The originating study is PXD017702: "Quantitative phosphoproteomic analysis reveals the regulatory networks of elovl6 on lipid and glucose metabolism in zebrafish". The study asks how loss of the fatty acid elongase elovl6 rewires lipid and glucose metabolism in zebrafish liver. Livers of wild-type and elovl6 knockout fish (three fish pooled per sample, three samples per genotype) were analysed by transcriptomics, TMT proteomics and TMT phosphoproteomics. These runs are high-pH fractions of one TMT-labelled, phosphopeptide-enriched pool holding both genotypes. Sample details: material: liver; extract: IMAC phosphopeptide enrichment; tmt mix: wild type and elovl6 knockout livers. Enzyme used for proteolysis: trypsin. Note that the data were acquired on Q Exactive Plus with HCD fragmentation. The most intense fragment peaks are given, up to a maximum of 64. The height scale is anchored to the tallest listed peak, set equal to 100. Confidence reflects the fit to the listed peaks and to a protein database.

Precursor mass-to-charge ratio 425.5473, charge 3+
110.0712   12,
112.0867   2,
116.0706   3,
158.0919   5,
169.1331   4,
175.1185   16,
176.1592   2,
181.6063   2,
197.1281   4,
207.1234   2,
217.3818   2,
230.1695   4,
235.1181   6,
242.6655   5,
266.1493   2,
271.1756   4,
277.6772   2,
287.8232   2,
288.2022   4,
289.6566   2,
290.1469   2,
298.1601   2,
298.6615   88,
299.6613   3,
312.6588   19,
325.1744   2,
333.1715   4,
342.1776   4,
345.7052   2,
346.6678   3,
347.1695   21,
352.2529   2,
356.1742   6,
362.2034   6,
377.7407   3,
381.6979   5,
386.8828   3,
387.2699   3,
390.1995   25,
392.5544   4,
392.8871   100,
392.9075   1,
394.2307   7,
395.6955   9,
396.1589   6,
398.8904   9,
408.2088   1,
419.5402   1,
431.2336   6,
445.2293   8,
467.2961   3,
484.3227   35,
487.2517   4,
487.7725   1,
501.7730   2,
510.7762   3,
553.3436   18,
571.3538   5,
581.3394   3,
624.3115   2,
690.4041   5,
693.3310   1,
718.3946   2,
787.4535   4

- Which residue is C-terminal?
  Residue: arginine (R).

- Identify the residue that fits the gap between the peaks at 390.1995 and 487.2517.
  That is a gap of 97.0522, so it matches proline (P) (residue mass 97.0528).

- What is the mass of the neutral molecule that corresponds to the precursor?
  With 1.00728 as the proton mass, (m/z − 1.00728) × 3 = 1273.620 Da.

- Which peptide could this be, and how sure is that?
  - (tmt)-C(cam)PHS(ph)PVLR (prob. 99%)

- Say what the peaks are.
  {"Imm-H": 110.0712, "Imm-R-NH3": 112.0867, "y1-NH3": 158.0919, "int(PV-CO)": 169.1331, "y1": 175.1185, "int(PV)": 197.1281, "int(PH-CO)": 207.1234, "cleaved tag": 230.1695, "int(PH)": 235.1181, "y4^2": 242.6655, "y2-NH3": 271.1756, "y2": 288.2022, "b3^2": 312.6588, "y6-H3PO4^2": 345.7052, "b4-H3PO4^2": 347.1695, "a1": 362.2034, "y3": 387.2699, "b1": 390.1995, "precursor-H3PO4^3": 392.8871, "y7-H3PO4^2": 394.2307, "b5-H3PO4^2": 395.6955, "b4^2": 396.1589, "precursor-H2O^3": 419.5402, "b6-H3PO4^2": 445.2293, "y4-NH3": 467.2961, "y4": 484.3227, "b2": 487.2517, "b7-H3PO4^2": 501.7730, "y5-H3PO4": 553.3436, "b3": 624.3115, "y6-H3PO4": 690.4041, "b4-H3PO4": 693.3310, "y7-H3PO4": 787.4535}